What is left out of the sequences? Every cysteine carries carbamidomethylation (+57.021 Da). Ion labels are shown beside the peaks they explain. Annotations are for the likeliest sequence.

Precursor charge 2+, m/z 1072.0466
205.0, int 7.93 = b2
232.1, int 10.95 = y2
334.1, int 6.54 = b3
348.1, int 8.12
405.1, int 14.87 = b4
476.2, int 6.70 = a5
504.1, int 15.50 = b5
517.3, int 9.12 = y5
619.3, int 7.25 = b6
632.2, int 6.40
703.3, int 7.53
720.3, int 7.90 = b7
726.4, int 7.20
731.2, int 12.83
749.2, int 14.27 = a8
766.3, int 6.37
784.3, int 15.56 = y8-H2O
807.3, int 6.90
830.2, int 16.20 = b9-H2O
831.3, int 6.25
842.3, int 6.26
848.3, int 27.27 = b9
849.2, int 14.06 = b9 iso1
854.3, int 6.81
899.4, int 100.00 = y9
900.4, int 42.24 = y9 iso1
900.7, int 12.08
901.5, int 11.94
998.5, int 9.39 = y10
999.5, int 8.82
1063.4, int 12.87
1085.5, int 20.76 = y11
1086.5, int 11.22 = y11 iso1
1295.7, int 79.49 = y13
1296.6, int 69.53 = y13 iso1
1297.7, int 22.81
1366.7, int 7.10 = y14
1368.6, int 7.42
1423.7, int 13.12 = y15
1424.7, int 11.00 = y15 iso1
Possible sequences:
1. GM[Oxidation]EAVDTGAPISVPVGEATLGR (very high)
PTMs: oxidation on M2; Molecular formula: C90H151N25O33S; Calculated mass: 2142.0627 Da; Precursor mass error: +7.4 ppm; Matched intensity: 78%; Order not shown by the fragments: G1-M2, P10-I11, P14-E17, A18-L20, G21-R22

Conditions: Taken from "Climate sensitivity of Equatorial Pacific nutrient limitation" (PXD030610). Recorded for this sample: organism: marine plankton community; material: filtered near-surface seawater particles. Digest: trypsin. Analysis was carried out on Orbitrap Fusion. Fragment masses are of low resolution, good to about 0.5 m/z.